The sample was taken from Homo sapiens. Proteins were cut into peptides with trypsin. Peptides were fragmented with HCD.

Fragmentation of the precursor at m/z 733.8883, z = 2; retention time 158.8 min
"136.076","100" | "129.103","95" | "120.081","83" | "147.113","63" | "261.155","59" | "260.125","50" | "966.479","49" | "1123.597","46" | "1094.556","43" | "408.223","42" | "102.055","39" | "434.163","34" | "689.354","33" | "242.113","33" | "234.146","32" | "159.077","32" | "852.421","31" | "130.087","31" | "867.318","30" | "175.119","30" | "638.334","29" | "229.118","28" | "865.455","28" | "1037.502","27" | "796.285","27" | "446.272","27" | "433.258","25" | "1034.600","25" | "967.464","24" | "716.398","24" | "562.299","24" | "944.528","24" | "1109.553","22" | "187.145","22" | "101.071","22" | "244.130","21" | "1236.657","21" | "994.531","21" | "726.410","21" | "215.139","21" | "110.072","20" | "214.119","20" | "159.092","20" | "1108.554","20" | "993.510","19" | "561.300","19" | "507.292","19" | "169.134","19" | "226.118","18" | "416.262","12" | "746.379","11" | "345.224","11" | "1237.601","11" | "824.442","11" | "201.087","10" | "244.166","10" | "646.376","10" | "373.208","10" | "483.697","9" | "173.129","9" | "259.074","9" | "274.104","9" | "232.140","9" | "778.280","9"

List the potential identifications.
TGTLTQNIMVFNK
Certainty: almost certain

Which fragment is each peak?
immonium Q at 101.07, immonium F at 120.08, y1-H2O at 129.10, y1-NH3 at 130.09, y1 at 147.11, b2 at 159.08, b3-H2O at 242.11, y2-NH3 at 244.13, b3 at 260.13, y2 at 261.16, b4 at 373.21, y3 at 408.22, y4 at 507.29, y5 at 638.33, y7 at 865.46, y8 at 993.51, y9 at 1094.56